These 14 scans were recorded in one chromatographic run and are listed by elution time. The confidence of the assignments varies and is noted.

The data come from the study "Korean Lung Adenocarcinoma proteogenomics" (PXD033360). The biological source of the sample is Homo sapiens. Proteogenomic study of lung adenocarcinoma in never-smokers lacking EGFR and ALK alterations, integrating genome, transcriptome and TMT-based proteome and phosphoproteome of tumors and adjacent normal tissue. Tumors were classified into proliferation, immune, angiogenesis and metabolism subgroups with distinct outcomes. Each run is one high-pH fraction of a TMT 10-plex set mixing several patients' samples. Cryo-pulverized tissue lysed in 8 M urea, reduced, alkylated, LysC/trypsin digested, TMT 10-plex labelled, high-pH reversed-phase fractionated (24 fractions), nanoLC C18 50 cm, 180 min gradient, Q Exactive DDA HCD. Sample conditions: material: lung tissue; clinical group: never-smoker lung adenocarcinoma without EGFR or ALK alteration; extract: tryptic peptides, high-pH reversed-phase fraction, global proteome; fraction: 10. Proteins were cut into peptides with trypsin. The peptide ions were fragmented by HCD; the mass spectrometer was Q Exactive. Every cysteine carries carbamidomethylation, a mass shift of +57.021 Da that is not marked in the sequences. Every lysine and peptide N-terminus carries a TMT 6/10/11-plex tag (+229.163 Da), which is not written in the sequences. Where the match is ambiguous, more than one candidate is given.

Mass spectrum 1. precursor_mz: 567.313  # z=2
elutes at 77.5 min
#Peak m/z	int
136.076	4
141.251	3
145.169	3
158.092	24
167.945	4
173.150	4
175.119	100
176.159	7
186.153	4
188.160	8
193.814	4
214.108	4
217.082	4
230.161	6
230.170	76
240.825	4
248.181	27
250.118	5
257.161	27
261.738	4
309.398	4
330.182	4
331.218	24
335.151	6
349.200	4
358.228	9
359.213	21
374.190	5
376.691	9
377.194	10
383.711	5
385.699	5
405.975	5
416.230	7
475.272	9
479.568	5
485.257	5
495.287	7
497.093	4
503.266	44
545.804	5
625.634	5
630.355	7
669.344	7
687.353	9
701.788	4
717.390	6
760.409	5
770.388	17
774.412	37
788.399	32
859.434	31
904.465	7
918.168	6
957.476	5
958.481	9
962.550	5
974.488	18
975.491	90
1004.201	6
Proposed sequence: EGSPSTAVR at M+1
Confidence: 99%
Calculated monoisotopic mass: 1131.6087 Da
Intensity explained: 59%
Matched peaks: y1 at 175.119, y6 at 630.355, y7 at 717.390, y8 at 774.412, b1 at 359.213, b2 at 416.230, b3 at 503.266, b5 at 687.353, b6 at 788.399, b7 at 859.434, y1-NH3 at 158.092, y2-NH3 at 257.161, b3-H2O at 485.257, b5-H2O at 669.344, b6-H2O at 770.388, a1 at 331.218, a3 at 475.272, cleaved tag at 230.170

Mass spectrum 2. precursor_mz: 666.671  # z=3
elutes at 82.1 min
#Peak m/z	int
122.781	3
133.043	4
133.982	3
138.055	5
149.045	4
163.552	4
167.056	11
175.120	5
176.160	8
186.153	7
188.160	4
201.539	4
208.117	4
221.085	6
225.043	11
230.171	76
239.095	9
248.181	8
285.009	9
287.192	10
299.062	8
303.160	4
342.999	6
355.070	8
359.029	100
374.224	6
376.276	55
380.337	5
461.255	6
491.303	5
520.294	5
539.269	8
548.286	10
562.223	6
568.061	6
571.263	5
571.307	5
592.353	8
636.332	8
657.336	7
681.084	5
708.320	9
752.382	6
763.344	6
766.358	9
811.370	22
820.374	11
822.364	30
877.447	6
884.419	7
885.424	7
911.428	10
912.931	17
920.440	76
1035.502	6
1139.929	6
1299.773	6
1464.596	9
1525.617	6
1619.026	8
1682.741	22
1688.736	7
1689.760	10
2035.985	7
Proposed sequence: GSSSCNVRPACTDK at M+1
Confidence: 99%
Calculated monoisotopic mass: 1995.9872 Da
Intensity explained: 33%
Matched peaks: y1 at 376.276, y2 at 491.303, y3 at 592.353, y4 at 752.382, b1 at 287.192, b2 at 374.224, b3 at 461.255, b4 at 548.286, b5 at 708.320, b6 at 822.364, b8²⁺ at 539.269, b13²⁺ at 811.370, a4 at 520.294, imm C(cam) at 133.043, cleaved tag at 230.171

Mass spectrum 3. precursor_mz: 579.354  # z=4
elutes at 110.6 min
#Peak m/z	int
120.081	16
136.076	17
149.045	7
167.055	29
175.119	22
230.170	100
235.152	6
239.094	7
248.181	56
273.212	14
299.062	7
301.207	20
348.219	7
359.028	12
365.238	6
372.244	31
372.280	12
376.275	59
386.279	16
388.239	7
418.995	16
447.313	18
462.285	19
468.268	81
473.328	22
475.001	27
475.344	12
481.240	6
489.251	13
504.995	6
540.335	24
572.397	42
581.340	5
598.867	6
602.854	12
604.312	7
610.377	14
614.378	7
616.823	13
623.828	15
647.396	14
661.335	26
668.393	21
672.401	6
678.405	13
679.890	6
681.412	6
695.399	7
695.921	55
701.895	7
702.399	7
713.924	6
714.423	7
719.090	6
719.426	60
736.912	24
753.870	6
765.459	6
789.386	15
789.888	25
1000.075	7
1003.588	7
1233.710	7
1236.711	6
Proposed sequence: AAPAQVRPPSPGNIRPVK at M+1
Confidence: 99%
Calculated monoisotopic mass: 2312.3847 Da
Intensity explained: 41%
Matched peaks: y1 at 376.275, y2 at 475.344, y3 at 572.397, y9²⁺ at 598.867, y10²⁺ at 647.396, y11²⁺ at 695.921, b1 at 301.207, b2 at 372.244, b4 at 540.335, b5 at 668.393, b7²⁺ at 462.285, b10²⁺ at 602.854, b12²⁺ at 679.890, b13²⁺ at 736.912, b15³⁺ at 581.340, y12-NH3²⁺ at 765.459, b8-NH3 at 1003.588, a1 at 273.212, cleaved tag at 230.170

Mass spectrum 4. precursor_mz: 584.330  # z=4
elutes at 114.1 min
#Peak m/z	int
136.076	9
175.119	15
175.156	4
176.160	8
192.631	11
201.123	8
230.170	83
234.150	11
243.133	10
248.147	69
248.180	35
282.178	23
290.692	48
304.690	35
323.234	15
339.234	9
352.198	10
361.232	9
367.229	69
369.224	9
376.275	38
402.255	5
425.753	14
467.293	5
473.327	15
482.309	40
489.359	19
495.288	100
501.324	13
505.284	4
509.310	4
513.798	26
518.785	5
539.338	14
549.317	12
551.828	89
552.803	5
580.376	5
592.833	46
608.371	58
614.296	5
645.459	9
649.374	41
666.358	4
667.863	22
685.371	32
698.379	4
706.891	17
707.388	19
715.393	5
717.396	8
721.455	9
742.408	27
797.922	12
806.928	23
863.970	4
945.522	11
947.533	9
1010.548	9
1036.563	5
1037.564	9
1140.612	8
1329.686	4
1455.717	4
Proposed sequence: HQLLEADISAHEDRLK at M+1
Confidence: 99%
Calculated monoisotopic mass: 2332.2905 Da
Intensity explained: 62%
Matched peaks: y1 at 376.275, y2 at 489.359, y3 at 645.459, y3²⁺ at 323.234, y6²⁺ at 513.798, y7²⁺ at 549.317, y8²⁺ at 592.833, y9²⁺ at 649.374, y10²⁺ at 706.891, y11²⁺ at 742.408, y12²⁺ at 806.928, b1 at 367.229, b2 at 495.288, b2²⁺ at 248.147, b3 at 608.371, b3²⁺ at 304.690, b4 at 721.455, b4²⁺ at 361.232, b5²⁺ at 425.753, b7 at 1036.563, b7²⁺ at 518.785, y6-NH3²⁺ at 505.284, y10-NH3²⁺ at 698.379, y12-H2O²⁺ at 797.922, a1 at 339.234, a2 at 467.293, a3 at 580.376, internal IS at 201.123, internal LE at 243.133, cleaved tag at 230.170, y10²⁺ M+1 at 707.388, b7 M+1 at 1037.564

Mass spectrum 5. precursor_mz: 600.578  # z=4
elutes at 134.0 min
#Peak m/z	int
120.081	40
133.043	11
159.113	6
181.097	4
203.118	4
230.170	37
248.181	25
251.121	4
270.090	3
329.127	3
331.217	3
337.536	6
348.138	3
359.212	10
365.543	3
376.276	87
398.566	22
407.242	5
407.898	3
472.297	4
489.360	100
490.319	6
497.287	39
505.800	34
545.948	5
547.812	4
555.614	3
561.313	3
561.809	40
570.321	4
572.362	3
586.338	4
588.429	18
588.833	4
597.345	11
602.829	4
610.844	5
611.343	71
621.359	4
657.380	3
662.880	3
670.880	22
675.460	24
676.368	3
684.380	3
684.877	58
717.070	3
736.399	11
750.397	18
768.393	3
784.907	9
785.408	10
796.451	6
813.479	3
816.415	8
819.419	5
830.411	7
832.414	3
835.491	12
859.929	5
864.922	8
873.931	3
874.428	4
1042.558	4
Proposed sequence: ELNARPM(+15.99)EVFMCSVLK at M+1
Confidence: 50%
Other candidates: ELNARPMEVFM(+15.99)CSVLK at M+1, probability 30%; ELNARP(+15.99)MEVFMCSVLK at M+1, probability 5%
Matched peaks under the best match: y1 at 376.276, y2 at 489.360, y3 at 588.429, y4 at 675.460, y5 at 835.491, b1 at 359.212, b2 at 472.297, b3 at 586.338, b4 at 657.380, b5 at 813.479, b5²⁺ at 407.242, b5-NH3 at 796.451, a1 at 331.217, imm F at 120.081, imm C(cam) at 133.043, cleaved tag at 230.170

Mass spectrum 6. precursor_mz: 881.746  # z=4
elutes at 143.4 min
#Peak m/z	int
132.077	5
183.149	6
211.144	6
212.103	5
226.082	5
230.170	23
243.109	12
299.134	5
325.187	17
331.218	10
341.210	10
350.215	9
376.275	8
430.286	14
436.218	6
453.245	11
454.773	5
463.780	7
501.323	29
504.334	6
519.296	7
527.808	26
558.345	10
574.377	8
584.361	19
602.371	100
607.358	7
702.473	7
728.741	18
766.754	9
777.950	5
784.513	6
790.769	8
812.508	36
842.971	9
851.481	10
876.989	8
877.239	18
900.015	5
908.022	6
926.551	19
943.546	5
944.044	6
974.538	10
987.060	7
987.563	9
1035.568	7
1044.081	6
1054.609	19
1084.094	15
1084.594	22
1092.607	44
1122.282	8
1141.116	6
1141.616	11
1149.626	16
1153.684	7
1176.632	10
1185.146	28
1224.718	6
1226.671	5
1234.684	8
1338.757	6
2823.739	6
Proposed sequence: TVATPLNQVANPNSAIFGGARPREEVVQK at M+2
Confidence: 99%
Calculated monoisotopic mass: 3520.9520 Da
Intensity explained: 84%
Matched peaks: y1 at 376.275, y2 at 504.334, y4 at 702.473, y8²⁺ at 607.358, y12²⁺ at 777.950, y13²⁺ at 851.481, y14²⁺ at 908.022, y15²⁺ at 943.546, y16²⁺ at 987.060, y17²⁺ at 1044.081, y18²⁺ at 1092.607, y18³⁺ at 728.741, y19²⁺ at 1149.626, y19³⁺ at 766.754, y20²⁺ at 1185.146, y21²⁺ at 1234.684, b1 at 331.218, b2 at 430.286, b3 at 501.323, b4 at 602.371, b6 at 812.508, b7 at 926.551, b8 at 1054.609, b9 at 1153.684, b10 at 1224.718, b11 at 1338.757, y13-NH3²⁺ at 842.971, y17-NH3²⁺ at 1035.568, y18-NH3²⁺ at 1084.094, y19-NH3²⁺ at 1141.116, y20-NH3²⁺ at 1176.632, b4-H2O at 584.361, a4 at 574.377, a6 at 784.513, prec-NH3⁴⁺ at 876.989, internal PL-CO at 183.149, internal PL at 211.144, internal NP at 212.103, internal NQ at 243.109, internal PNS at 299.134, internal PLN at 325.187, internal PLNQ at 453.245, cleaved tag at 230.170, prec-NH3⁴⁺ M+1 at 877.239, y15²⁺ M+1 at 944.044, y16²⁺ M+1 at 987.563, y18-NH3²⁺ M+1 at 1084.594, y19-NH3²⁺ M+1 at 1141.616

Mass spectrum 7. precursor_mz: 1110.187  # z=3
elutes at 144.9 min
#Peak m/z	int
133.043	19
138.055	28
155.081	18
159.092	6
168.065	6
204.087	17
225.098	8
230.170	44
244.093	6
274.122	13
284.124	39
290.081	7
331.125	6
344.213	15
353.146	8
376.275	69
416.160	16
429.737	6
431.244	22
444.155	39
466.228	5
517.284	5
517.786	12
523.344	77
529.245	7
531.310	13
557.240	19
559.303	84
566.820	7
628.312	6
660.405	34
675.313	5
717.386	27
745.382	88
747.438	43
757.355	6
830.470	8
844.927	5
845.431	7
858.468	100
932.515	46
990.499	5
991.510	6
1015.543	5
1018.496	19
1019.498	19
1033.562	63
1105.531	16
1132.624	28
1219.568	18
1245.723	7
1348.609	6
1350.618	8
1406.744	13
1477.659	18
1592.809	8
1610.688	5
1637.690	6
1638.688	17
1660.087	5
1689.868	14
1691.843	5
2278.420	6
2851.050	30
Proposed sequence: NSQWICSNEECPGECLVTGQSHFK at M+3
Confidence: 99%
Calculated monoisotopic mass: 3324.5368 Da
Intensity explained: 85%
Matched peaks: y1 at 376.275, y2 at 523.344, y3 at 660.405, y4 at 747.438, y6 at 932.515, y7 at 1033.562, y7²⁺ at 517.284, y8 at 1132.624, y8²⁺ at 566.820, y9 at 1245.723, y13²⁺ at 844.927, b1 at 344.213, b2 at 431.244, b3 at 559.303, b4 at 745.382, b5 at 858.468, b6 at 1018.496, b7 at 1105.531, b8 at 1219.568, b9 at 1348.609, b10 at 1477.659, b11 at 1637.690, y5-NH3²⁺ at 429.737, y7-H2O at 1015.543, a3 at 531.310, a4 at 717.386, a5 at 830.470, a6 at 990.499, internal PG at 155.081, internal SH at 225.098, internal NE at 244.093, internal IC at 274.122, internal PGE at 284.124, internal EC at 290.081, internal SNE at 331.125, internal ECPG at 444.155, internal PGECL at 557.240, imm C(cam) at 133.043, imm W at 159.092, cleaved tag at 230.170, y7²⁺ M+1 at 517.786, y13²⁺ M+1 at 845.431, a6 M+1 at 991.510, b6 M+1 at 1019.498, b11 M+1 at 1638.688

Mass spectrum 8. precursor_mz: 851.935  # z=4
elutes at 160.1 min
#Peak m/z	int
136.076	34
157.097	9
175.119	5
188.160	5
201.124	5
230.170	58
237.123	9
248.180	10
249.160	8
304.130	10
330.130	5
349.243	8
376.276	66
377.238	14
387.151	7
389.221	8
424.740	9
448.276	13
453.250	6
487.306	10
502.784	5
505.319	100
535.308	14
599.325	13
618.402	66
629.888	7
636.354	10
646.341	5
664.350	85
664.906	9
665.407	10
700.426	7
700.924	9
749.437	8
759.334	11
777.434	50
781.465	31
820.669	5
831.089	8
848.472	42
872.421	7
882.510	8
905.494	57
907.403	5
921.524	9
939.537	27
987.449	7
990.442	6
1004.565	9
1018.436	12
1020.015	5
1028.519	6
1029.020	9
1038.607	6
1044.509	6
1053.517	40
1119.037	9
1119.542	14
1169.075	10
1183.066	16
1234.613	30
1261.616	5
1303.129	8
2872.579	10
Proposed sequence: FASEIAGVDDLGTTGRGNDMQVGTYIEK at M+2
Confidence: 95%
Calculated monoisotopic mass: 3401.7179 Da
Intensity explained: 80%
Matched peaks: y1 at 376.276, y2 at 505.319, y3 at 618.402, y4 at 781.465, y5 at 882.510, y6 at 939.537, y7 at 1038.607, y17²⁺ at 1028.519, b1 at 377.238, b2 at 448.276, b3 at 535.308, b4 at 664.350, b5 at 777.434, b6 at 848.472, b7 at 905.494, b8 at 1004.565, b10 at 1234.613, b19²⁺ at 1053.517, b20²⁺ at 1119.037, b21²⁺ at 1183.066, y2-H2O at 487.306, y6-H2O at 921.524, y17-NH3²⁺ at 1020.015, b4-H2O at 646.341, b19-H2O²⁺ at 1044.509, b24-NH3²⁺ at 1303.129, a1 at 349.243, a4 at 636.354, a5 at 749.437, internal GV at 157.097, internal VDD at 330.130, internal GVDD at 387.151, imm Y at 136.076, cleaved tag at 230.170, y17²⁺ M+1 at 1029.020, b20²⁺ M+1 at 1119.542

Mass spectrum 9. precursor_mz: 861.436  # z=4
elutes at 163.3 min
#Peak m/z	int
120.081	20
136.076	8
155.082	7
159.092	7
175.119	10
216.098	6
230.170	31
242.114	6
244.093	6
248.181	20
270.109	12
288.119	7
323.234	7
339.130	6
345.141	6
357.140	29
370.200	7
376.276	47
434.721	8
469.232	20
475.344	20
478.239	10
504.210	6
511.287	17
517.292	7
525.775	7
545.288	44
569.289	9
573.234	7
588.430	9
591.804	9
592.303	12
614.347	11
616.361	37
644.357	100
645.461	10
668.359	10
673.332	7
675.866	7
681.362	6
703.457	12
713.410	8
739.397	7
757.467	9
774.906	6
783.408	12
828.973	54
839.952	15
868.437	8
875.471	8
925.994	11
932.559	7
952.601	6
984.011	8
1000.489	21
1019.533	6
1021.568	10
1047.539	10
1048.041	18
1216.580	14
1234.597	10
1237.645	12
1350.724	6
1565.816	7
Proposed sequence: DHSVAESLNYVASWNMSM(+15.99)LQTQDLVK at M+2
Confidence: 45%
Other candidates: DHSVAESLNYVASWNM(+15.99)SMLQTQDLVK at M+2, probability 30%; DHSVAESLNYVASW(+15.99)NMSMLQTQDLVK at M+2, probability 5%; DHSVAESLNYVASWN(+0.98)M(+15.99)SMLQTQDLVK at M+1, probability 5%
Matched peaks under the best match: y1 at 376.276, y2 at 475.344, y3 at 588.430, y4 at 703.457, y6 at 932.559, b3 at 569.289, b4 at 668.359, b5 at 739.397, b5²⁺ at 370.200, b6 at 868.437, b6²⁺ at 434.721, b7²⁺ at 478.239, b9²⁺ at 591.804, b10²⁺ at 673.332, b7-H2O²⁺ at 469.232, b8-H2O²⁺ at 525.775, internal AES-H2O at 270.109, internal AES at 288.119, internal TQD at 345.141, imm Y at 136.076, imm W at 159.092, cleaved tag at 230.170, b9²⁺ M+1 at 592.303

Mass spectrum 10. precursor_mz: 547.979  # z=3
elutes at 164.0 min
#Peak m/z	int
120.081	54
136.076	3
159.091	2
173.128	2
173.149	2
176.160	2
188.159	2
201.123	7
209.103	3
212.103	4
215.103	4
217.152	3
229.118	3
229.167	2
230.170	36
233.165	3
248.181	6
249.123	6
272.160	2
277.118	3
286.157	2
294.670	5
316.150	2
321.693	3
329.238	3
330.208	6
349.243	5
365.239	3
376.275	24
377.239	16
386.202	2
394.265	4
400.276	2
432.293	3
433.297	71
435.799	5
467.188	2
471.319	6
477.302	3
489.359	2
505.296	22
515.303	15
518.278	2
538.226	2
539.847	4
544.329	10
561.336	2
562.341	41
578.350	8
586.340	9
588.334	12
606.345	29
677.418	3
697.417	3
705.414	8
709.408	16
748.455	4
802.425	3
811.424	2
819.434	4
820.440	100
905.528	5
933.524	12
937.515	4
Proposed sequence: FQTVDLFEGK
Confidence: 99%
Calculated monoisotopic mass: 1640.9180 Da
Intensity explained: 80%
Matched peaks: y1 at 376.275, y2 at 433.297, y2²⁺ at 217.152, y3 at 562.341, y4 at 709.408, y6 at 937.515, b1 at 377.239, b2 at 505.296, b3 at 606.345, b4 at 705.414, b5 at 820.440, b6 at 933.524, y3-H2O at 544.329, b3-H2O at 588.334, b5-H2O at 802.425, a1 at 349.243, a2 at 477.302, a3 at 578.350, a4 at 677.418, a6 at 905.528, internal TV-CO at 173.128, internal TV at 201.123, internal VD at 215.103, internal DL at 229.118, internal FE-CO at 249.123, internal FE at 277.118, internal TVD at 316.150, imm F at 120.081, cleaved tag at 230.170

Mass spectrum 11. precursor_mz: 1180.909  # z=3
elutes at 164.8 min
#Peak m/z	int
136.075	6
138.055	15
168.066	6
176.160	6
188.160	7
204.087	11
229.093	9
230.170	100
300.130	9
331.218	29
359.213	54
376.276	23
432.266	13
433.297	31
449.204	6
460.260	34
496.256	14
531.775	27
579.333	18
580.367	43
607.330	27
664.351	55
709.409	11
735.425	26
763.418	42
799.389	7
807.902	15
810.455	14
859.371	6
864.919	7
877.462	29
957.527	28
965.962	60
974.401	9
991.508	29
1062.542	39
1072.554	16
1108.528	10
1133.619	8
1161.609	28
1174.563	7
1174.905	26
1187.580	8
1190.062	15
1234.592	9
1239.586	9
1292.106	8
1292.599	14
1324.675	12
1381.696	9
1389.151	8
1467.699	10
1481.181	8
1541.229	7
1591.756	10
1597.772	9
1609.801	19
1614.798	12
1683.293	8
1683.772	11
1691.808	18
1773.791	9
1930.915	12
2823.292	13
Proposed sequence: ETFGVNNAVYGIDAMNPSSRDDFTEFGK at M+1
Confidence: 99%
Calculated monoisotopic mass: 3538.7080 Da
Intensity explained: 84%
Matched peaks: y1 at 376.276, y2 at 433.297, y3 at 580.367, y4 at 709.409, y5 at 810.455, y6 at 957.527, y7 at 1072.554, y8 at 1187.580, y12 at 1614.798, y12²⁺ at 807.902, y13²⁺ at 864.919, y15 at 1930.915, y15²⁺ at 965.962, y18²⁺ at 1108.528, y19²⁺ at 1190.062, y20²⁺ at 1239.586, y23²⁺ at 1389.151, b1 at 359.213, b2 at 460.260, b3 at 607.330, b4 at 664.351, b5 at 763.418, b6 at 877.462, b7 at 991.508, b8 at 1062.542, b9 at 1161.609, b10 at 1324.675, b11 at 1381.696, b13 at 1609.801, b21²⁺ at 1234.592, b22²⁺ at 1292.106, y12-NH3 at 1597.772, y12-NH3²⁺ at 799.389, a1 at 331.218, a2 at 432.266, a3 at 579.333, a5 at 735.425, a9 at 1133.619, prec-H2O³⁺ at 1174.563, prec-NH3³⁺ at 1174.905, internal NN at 229.093, internal NNA at 300.130, internal YGID at 449.204, imm Y at 136.075, cleaved tag at 230.170, b22²⁺ M+1 at 1292.599

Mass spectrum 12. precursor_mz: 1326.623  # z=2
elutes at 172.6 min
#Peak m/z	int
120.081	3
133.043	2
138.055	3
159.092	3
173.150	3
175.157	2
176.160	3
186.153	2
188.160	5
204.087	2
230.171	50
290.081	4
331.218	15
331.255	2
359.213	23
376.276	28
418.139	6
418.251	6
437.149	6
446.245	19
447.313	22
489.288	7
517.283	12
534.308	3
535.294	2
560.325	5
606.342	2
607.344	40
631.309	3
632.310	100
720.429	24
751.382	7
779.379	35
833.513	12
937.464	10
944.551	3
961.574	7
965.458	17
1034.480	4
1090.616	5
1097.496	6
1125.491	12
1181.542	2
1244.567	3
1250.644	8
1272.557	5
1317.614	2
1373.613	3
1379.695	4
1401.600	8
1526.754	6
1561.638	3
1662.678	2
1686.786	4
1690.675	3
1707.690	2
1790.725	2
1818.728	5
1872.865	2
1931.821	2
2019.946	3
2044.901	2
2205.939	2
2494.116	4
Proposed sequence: ESADFWCFECEQLLCAK at M+1
Confidence: 99%
Calculated monoisotopic mass: 2650.2272 Da
Intensity explained: 91%
Matched peaks: y1 at 376.276, y2 at 447.313, y3 at 607.344, y4 at 720.429, y5 at 833.513, y6 at 961.574, y7 at 1090.616, y8 at 1250.644, y9 at 1379.695, y10 at 1526.754, y11 at 1686.786, y12 at 1872.865, y13 at 2019.946, b1 at 359.213, b2 at 446.245, b3 at 517.283, b4 at 632.310, b5 at 779.379, b6 at 965.458, b7 at 1125.491, b8 at 1272.557, b9 at 1401.600, b10 at 1561.638, b11 at 1690.675, b12 at 1818.728, b13 at 1931.821, b14 at 2044.901, y6-NH3 at 944.551, a1 at 331.218, a2 at 418.251, a3 at 489.288, a5 at 751.382, a6 at 937.464, a7 at 1097.496, a8 at 1244.567, a9 at 1373.613, a11 at 1662.678, prec-NH3²⁺ at 1317.614, internal EC at 290.081, internal CEQ at 418.139, internal CFE at 437.149, imm F at 120.081, imm C(cam) at 133.043, imm W at 159.092, cleaved tag at 230.171

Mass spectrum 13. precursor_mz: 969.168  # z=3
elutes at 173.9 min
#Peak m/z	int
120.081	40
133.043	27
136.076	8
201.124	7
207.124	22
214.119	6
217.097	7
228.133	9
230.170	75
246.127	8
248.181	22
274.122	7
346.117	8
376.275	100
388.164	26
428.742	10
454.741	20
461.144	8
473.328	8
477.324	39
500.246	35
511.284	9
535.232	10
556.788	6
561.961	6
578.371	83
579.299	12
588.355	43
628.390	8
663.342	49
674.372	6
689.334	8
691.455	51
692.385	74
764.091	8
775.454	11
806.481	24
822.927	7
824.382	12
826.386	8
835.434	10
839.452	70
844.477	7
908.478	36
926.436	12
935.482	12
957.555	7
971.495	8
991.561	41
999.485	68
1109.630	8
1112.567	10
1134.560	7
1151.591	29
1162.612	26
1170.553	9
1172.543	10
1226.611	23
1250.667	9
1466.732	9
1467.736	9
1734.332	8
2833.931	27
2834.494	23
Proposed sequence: M(+15.99)TTLFCINVLSEVCGQDITTK at M+1
Confidence: 99%
Calculated monoisotopic mass: 2903.4848 Da
Intensity explained: 68%
Matched peaks: y1 at 376.275, y2 at 477.324, y3 at 578.371, y4 at 691.455, y5 at 806.481, y7 at 991.561, y8 at 1151.591, y9 at 1250.667, y11 at 1466.732, b3 at 579.299, b4 at 692.385, b5 at 839.452, b6 at 999.485, b7 at 1112.567, b8 at 1226.611, y8-NH3 at 1134.560, b4-CH4SO at 628.390, b4-H2O at 674.372, b5-CH4SO at 775.454, b6-CH4SO at 935.482, b8-CH4SO at 1162.612, internal LS at 201.124, internal NV at 214.119, internal IN at 228.133, internal CI-CO at 246.127, internal CI at 274.122, internal CGQ at 346.117, internal CIN at 388.164, internal CGQD at 461.144, internal FCIN at 535.232, imm F at 120.081, imm C(cam) at 133.043, cleaved tag at 230.170, y11 M+1 at 1467.736

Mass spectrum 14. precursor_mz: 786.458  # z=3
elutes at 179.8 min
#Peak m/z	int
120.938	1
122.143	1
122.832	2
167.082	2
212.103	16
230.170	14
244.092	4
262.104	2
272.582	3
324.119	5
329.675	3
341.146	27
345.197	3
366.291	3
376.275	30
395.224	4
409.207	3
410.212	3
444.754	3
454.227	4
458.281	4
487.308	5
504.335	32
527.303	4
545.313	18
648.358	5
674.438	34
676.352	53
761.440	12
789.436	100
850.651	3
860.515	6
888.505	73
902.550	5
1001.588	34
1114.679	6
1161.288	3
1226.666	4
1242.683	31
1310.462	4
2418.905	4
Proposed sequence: DLSMIVLLPNEIDGLQK at M+1
Confidence: 99%
Calculated monoisotopic mass: 2355.3489 Da
Intensity explained: 91%
Matched peaks: y1 at 376.275, y2 at 504.335, y4 at 674.438, y6 at 902.550, y9 at 1242.683, b1 at 345.197, b2 at 458.281, b3 at 545.313, b4 at 676.352, b5 at 789.436, b6 at 888.505, b7 at 1001.588, b8 at 1114.679, y2-NH3 at 487.308, b3-H2O at 527.303, a4 at 648.358, a5 at 761.440, a6 at 860.515, internal PN at 212.103, internal NE at 244.092, internal PNE at 341.146, internal LPNE at 454.227, cleaved tag at 230.170